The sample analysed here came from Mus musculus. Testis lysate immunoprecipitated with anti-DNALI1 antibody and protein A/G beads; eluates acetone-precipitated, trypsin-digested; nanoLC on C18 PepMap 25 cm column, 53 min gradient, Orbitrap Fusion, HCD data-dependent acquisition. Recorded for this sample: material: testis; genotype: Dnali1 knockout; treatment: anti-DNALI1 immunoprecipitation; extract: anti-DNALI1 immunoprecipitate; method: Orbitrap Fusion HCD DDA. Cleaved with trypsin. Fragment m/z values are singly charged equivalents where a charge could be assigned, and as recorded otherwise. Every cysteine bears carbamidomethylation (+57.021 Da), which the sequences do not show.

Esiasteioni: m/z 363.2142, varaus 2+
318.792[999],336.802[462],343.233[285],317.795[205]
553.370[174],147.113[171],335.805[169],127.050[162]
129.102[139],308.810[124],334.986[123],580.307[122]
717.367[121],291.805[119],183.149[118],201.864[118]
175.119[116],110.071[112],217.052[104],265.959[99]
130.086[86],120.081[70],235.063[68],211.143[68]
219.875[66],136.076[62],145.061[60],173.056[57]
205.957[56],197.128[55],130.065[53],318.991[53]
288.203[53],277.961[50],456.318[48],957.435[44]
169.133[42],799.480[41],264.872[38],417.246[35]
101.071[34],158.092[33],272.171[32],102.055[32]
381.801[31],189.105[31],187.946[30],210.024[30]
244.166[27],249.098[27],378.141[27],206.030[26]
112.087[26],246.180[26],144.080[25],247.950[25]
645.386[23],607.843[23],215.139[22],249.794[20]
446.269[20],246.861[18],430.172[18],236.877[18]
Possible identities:
- GDPLPVK, probability 99%
Modifications: none; Calculated monoisotopic mass: 724.4119 Da; Bonds covered: 5 of 6; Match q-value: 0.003; Protein's organism: Mus musculus
Ion assignments:
318.792[999] unknown,336.802[462] unknown,343.233[285] y3,317.795[205] unknown
553.370[174] y5,147.113[171] y1,335.805[169] unknown,127.050[162] unknown
129.102[139] y1-H2O,308.810[124] unknown,334.986[123] unknown,580.307[122] unknown
717.367[121] unknown,291.805[119] unknown,183.149[118] unknown,201.864[118] unknown
175.119[116] unknown,110.071[112] unknown,217.052[104] unknown,265.959[99] unknown
130.086[86] y1-NH3,120.081[70] unknown,235.063[68] unknown,211.143[68] unknown
219.875[66] unknown,136.076[62] unknown,145.061[60] a2,173.056[57] b2
205.957[56] unknown,197.128[55] unknown,130.065[53] unknown,318.991[53] unknown
288.203[53] unknown,277.961[50] unknown,456.318[48] y4,957.435[44] unknown
169.133[42] unknown,799.480[41] unknown,264.872[38] unknown,417.246[35] unknown
101.071[34] unknown,158.092[33] unknown,272.171[32] unknown,102.055[32] unknown
381.801[31] unknown,189.105[31] unknown,187.946[30] unknown,210.024[30] unknown
244.166[27] unknown,249.098[27] unknown,378.141[27] unknown,206.030[26] unknown
112.087[26] unknown,246.180[26] y2,144.080[25] unknown,247.950[25] unknown
645.386[23] unknown,607.843[23] unknown,215.139[22] unknown,249.794[20] unknown
446.269[20] unknown,246.861[18] unknown,430.172[18] unknown,236.877[18] unknown